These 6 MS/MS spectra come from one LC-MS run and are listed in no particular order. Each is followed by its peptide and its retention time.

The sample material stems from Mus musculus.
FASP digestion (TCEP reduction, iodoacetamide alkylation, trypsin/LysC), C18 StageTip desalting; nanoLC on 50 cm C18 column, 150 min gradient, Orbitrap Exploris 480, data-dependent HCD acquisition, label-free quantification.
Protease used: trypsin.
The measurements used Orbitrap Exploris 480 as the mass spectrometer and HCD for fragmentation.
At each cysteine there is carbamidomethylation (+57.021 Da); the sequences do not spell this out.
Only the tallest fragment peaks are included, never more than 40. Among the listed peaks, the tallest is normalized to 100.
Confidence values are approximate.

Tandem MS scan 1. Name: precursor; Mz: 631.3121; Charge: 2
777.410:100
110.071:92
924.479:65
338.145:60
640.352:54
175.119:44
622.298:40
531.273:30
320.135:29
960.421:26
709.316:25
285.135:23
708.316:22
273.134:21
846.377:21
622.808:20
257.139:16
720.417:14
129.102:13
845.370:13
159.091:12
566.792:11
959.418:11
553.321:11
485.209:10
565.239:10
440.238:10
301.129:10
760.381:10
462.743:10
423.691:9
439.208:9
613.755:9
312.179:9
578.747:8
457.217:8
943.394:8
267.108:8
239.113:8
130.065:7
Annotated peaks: 777.410 is y6, 110.071 is H immonium, 924.479 is y7, 338.145 is b3, 640.352 is y5, 175.119 is y1, 531.273 is y8^2, 320.135 is b3-H2O, 285.135 is int HF, 257.139 is int HF-CO, 566.792 is y9^2, 553.321 is y4, 485.209 is b4, 440.238 is y3, 760.381 is y6-NH3, 462.743 is y7^2, 312.179 is y2, 457.217 is a4
Possible peptides:
- EAHFHSLQHR: almost certain, 99%
RT (min): 37.4

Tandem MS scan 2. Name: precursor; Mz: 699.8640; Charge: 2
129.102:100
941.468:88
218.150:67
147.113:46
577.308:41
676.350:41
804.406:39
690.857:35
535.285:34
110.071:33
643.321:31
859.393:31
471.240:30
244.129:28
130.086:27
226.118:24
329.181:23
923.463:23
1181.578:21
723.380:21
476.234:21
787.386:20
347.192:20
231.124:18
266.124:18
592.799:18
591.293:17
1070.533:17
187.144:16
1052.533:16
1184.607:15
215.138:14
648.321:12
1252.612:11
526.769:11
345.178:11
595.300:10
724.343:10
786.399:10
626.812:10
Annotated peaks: 129.102 is y1-H2O, 941.468 is y8, 218.150 is y2, 147.113 is y1, 577.308 is b5-H2O, 676.350 is y6, 804.406 is y7, 690.857 is precursor-H2O^2, 535.285 is y9^2, 110.071 is H immonium, 643.321 is y11^2, 471.240 is y8^2, 244.129 is int DK, 130.086 is y1-NH3, 329.181 is y3-H2O, 923.463 is y8-H2O, 1181.578 is b10, 723.380 is b6, 476.234 is y4, 787.386 is y7-NH3, 347.192 is y3, 266.124 is int HQ, 592.799 is y10^2, 591.293 is b10^2, 187.144 is a2, 1052.533 is b9, 215.138 is b2, 1252.612 is b11, 526.769 is b9^2, 345.178 is int TDK, 786.399 is y7-H2O, 626.812 is b11^2
Possible peptides:
- LTDKHQSIEEAK: almost certain, 99%
RT (min): 37.4

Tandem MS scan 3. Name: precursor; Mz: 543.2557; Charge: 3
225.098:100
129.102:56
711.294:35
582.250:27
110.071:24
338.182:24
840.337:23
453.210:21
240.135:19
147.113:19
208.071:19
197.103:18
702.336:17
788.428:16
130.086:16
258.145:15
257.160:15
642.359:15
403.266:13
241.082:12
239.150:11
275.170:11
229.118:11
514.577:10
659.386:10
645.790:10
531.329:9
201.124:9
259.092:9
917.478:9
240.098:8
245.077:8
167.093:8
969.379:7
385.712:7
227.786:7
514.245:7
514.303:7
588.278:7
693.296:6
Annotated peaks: 225.098 is b2, 129.102 is y1-H2O, 711.294 is b6, 582.250 is b5, 110.071 is H immonium, 338.182 is b3, 840.337 is b7, 453.210 is b4, 147.113 is y1, 197.103 is a2, 702.336 is y11^2, 788.428 is y6, 130.086 is y1-NH3, 258.145 is y2-NH3, 257.160 is y2-H2O, 642.359 is y5-NH3, 403.266 is y3, 241.082 is int EE-H2O, 275.170 is y2, 229.118 is int LD, 514.577 is y12^3+i, 659.386 is y5, 645.790 is y10^2, 531.329 is y4, 201.124 is int LD-CO, 259.092 is int EE, 917.478 is y7, 245.077 is int DE, 969.379 is b8, 385.712 is y6-H2O^2, 514.245 is y12^3, 514.303 is y4-NH3, 588.278 is y9^2
Possible peptides:
- SHLDEEEEQQKQK: almost certain, 99%
RT (min): 33.8

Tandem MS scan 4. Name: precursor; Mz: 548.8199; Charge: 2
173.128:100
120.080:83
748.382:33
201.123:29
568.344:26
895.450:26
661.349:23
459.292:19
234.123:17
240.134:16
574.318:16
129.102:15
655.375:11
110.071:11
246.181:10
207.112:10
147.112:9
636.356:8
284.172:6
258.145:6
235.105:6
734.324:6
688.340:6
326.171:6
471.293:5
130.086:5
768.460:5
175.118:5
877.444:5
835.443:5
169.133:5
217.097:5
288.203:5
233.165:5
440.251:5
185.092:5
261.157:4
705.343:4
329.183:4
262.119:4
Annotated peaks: 568.344 is y5, 240.134 is b3-H2O, 129.102 is y1-H2O, 655.375 is y6, 147.112 is y1, 258.145 is b3, 471.293 is y4, 130.086 is y1-NH3, 768.460 is y7, 261.157 is y2, 329.183 is b4
Possible peptides:
- GSLALSPPLNK: almost certain, 99%
RT (min): 80.7

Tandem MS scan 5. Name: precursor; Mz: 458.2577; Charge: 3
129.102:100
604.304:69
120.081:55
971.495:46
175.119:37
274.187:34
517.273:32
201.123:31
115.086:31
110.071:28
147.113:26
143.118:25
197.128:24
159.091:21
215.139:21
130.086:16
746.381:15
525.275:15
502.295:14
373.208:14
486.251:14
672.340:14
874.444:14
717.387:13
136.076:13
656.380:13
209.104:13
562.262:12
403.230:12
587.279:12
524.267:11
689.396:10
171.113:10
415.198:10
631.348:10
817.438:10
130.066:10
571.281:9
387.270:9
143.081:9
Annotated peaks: 604.304 is y5, 175.119 is y1, 274.187 is y2, 517.273 is y4, 159.091 is W immonium, 717.387 is y6, 656.380 is b5, 403.230 is y3, 587.279 is y5-NH3, 415.198 is int WVE
Possible peptides:
- LKWVEISNEVR: almost certain, 99%
RT (min): 84.5

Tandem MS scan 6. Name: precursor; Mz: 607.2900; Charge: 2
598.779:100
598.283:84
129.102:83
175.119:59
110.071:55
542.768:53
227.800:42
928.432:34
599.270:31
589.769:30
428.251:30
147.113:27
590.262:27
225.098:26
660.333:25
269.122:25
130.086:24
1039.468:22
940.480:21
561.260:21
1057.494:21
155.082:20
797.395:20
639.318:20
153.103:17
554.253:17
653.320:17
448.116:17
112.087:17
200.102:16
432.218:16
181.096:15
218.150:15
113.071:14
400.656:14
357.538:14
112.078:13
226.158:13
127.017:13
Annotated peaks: 598.779 is precursor-NH3^2, 598.283 is precursor-H2O^2, 175.119 is y1, 110.071 is H immonium, 542.768 is y8^2, 928.432 is y7, 660.333 is y5, 269.122 is b2-NH3, 1039.468 is b8, 561.260 is y4, 797.395 is y6, 554.253 is b4, 653.320 is b5, 112.087 is R-NH3 immonium, 432.218 is y3
Possible peptides:
- ERMHVEQER: almost certain, 99%
RT (min): 34.9